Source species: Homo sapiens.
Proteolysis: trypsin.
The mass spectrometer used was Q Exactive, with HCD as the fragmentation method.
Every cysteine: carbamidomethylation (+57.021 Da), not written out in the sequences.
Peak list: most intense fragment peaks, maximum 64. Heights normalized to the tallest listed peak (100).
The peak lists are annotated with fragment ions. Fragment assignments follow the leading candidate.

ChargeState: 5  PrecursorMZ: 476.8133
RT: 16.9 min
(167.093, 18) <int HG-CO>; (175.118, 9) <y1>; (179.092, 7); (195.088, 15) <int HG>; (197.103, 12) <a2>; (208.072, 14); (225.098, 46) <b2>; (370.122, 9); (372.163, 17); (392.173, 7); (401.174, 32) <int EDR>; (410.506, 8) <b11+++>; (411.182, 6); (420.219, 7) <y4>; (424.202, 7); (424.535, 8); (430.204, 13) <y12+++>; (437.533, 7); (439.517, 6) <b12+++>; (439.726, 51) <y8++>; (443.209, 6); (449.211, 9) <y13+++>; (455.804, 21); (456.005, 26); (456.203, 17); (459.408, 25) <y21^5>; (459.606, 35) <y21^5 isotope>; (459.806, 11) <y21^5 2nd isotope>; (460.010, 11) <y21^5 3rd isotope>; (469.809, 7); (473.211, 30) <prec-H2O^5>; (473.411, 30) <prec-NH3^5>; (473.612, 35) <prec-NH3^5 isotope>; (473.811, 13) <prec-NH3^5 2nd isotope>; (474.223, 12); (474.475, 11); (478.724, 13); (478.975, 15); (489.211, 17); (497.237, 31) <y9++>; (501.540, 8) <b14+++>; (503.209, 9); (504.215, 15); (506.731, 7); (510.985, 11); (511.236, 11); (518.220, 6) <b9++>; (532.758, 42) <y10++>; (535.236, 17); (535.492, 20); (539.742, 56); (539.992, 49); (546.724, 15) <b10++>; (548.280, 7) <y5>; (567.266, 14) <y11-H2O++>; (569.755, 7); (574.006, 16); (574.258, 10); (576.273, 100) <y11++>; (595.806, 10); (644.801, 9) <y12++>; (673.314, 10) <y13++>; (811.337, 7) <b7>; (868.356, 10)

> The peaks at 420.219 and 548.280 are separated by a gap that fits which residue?
The gap amounts to 128.061; the matching residue is glutamine (Q) at residue mass 128.059.

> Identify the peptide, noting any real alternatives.
SHDEDRASHGHSADSSRQSGTR
Match probability: 99%
Also possible: none in contention